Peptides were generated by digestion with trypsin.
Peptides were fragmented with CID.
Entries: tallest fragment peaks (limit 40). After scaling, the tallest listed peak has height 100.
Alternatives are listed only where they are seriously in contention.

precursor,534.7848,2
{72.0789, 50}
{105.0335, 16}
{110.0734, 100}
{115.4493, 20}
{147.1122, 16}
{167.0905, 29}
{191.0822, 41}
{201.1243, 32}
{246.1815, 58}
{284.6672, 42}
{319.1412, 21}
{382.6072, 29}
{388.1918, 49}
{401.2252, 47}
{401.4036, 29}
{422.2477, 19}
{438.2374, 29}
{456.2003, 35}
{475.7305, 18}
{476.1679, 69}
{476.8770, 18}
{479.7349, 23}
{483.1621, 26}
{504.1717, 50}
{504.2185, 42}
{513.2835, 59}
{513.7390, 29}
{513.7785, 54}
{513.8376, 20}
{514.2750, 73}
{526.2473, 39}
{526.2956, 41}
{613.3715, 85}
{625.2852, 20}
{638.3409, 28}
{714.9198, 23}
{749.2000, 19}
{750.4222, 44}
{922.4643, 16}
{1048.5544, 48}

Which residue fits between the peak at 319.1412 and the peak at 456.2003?
Measured gap 137.0591 versus residue mass 137.0589: a match to histidine (H).

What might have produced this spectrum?
(carb)-FAGHPAAQVK
Posterior probability: 90%

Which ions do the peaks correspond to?
72.0789  immonium V
110.0734  immonium H
147.1122  y1
191.0822  b1
246.1815  y2
319.1412  b3
456.2003  b4
613.3715  y6
750.4222  y7
922.4643  b9

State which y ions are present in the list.
y1, y2, y6 and y7.

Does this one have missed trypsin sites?
Zero.

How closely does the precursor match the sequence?
The calculated m/z comes out at 534.7829, for an error of +3.6 ppm.

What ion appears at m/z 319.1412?
The m/z 319.1412 peak is b3, meaning the first 3 residues (FAG), charge 1+.